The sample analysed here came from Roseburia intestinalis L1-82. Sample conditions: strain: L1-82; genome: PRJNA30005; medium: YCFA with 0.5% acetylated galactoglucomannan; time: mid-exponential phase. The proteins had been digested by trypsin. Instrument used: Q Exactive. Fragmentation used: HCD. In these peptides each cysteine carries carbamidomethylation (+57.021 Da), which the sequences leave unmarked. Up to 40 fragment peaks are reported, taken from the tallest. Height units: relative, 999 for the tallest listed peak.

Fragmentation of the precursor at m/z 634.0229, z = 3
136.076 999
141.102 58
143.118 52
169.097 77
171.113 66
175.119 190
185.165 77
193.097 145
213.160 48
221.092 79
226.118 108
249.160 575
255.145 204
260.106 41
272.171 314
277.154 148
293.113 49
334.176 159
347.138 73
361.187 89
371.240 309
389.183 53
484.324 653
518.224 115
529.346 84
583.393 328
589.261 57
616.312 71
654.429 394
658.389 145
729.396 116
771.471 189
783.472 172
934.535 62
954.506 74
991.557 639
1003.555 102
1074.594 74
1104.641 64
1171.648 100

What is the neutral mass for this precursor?
Using (m/z − 1.00728) × 3, the mass is 1899.047 Da.

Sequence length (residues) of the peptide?
Its length is 18 residues.

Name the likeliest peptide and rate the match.
LGVSMQLPAGYEAVIVPR, probability 90%

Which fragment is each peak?
136.076	imm(Y)
141.102	internal-PA-CO
143.118	a2
169.097	internal-PA
171.113	b2
175.119	y1
185.165	internal-VI-CO
193.097	internal-GY-CO
213.160	internal-VI
221.092	internal-GY
226.118	internal-PAG
255.145	y2-NH3
260.106	internal-MQ
272.171	y2
293.113	internal-YE
347.138	internal-SMQ
371.240	y3
389.183	internal-PAGY
484.324	y4
518.224	internal-PAGYE
583.393	y5
589.261	internal-PAGYEA
616.312	b6
654.429	y6
729.396	b7
783.472	y7
954.506	b10
1003.555	y9
1074.594	y10
1171.648	y11
Likely interfering peptide: YLGYLEQLLR, charge 2, m/z 634.36; its peaks: b2 277.154, b3 334.176, y4 529.346, y5 658.389, y6 771.471, y7 934.535, y8 991.557, y9 1104.641